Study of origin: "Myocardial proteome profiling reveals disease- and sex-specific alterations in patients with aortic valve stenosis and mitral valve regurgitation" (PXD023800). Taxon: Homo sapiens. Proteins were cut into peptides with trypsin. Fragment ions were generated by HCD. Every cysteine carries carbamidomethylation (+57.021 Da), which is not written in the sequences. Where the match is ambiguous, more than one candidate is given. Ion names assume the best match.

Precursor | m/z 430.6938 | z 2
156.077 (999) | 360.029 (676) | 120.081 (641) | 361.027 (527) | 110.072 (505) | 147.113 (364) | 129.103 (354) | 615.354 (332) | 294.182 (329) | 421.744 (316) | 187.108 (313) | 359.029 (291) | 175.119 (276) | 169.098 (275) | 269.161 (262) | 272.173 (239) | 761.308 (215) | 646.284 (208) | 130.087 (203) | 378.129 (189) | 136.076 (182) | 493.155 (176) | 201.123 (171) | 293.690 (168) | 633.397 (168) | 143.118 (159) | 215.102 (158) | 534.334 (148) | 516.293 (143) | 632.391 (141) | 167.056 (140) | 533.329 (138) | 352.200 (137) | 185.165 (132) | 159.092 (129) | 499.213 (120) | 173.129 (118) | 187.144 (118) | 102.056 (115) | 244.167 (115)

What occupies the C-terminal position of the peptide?
Histidine (H).

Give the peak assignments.
156.077,y1 +H
269.161,y2 +I
499.213,y4 +DD
646.284,y5 +F
761.308,y6 +D
215.102,b2 +VD
187.108,a2
378.129,int(DFD)
493.155,int(DFDD)
110.072,imm(H)
120.081,imm(F)

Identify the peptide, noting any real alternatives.
VDFDDIH (very strong)